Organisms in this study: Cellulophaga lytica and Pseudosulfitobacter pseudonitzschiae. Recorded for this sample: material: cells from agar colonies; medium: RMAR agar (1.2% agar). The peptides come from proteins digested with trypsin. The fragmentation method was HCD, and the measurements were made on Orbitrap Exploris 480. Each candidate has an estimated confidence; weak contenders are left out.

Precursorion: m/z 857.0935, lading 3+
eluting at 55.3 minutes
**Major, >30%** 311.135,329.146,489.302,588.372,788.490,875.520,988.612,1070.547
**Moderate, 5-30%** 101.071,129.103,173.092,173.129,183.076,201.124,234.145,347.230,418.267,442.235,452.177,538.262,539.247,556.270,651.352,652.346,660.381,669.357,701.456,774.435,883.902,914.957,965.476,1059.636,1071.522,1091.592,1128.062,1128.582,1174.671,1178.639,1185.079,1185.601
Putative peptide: SINDPITSNDVNVSGFLNMLVAAR and a sodium ion in place of a proton (+21.982 Da), position not fixed by the fragments 0.40
Precursor neutral mass: 2568.259 Da
Fragment annotation: [(173.129, "a2"), (201.124, "b2"), (660.381, "y6"), (774.435, "y7"), (914.957, "y17 2+"), (965.476, "y18 2+"), (1070.547, "y20 2+"), (1091.592, "y10"), (1128.062, "y21 2+"), (1178.639, "y11"), (1185.079, "y22 2+")]